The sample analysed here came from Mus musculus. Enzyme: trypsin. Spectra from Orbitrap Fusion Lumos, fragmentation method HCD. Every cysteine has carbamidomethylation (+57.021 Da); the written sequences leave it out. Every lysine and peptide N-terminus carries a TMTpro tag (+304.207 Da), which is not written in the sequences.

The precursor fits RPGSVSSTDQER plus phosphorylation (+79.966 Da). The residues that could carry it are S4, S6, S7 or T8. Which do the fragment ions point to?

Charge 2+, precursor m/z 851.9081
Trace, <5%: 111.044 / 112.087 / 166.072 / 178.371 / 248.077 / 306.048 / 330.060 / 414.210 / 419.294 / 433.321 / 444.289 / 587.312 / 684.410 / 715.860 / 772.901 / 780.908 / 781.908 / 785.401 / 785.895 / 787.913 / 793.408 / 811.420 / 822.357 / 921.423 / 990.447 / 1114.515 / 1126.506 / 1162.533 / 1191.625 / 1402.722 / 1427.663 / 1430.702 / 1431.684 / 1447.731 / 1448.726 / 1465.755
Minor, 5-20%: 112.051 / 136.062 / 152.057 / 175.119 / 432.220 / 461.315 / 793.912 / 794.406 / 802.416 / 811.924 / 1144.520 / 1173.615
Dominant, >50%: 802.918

Compatible with y7 at 822.357 and y8 at 921.423: S4. Not compatible: S6. Checked against y7 at 822.357 and y8 at 921.423: S4 fits, no fit for S7. What is seen for y7 at 822.357 and y8 at 921.423 fits S4 and does not fit T8. It is on S4, making the peptide RPGS[+79.9663]VSSTDQER.

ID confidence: 0.98
Peak labels: 175.119 is y1 +R, 432.220 is y3 +QE, 822.357 is y7, 921.423 is y8 +V, 461.315 is b1 +R, 414.210 is y3-H2O, 990.447 is y9-H3PO4, 1144.520 is y11-H3PO4, 684.410 is b4-H3PO4, 1173.615 is b9-H3PO4, 587.312 is b9-H3PO4++, 715.860 is b11-H3PO4++, 433.321 is a1, 802.918 is prec-H3PO4++, 112.087 is immonium R-NH3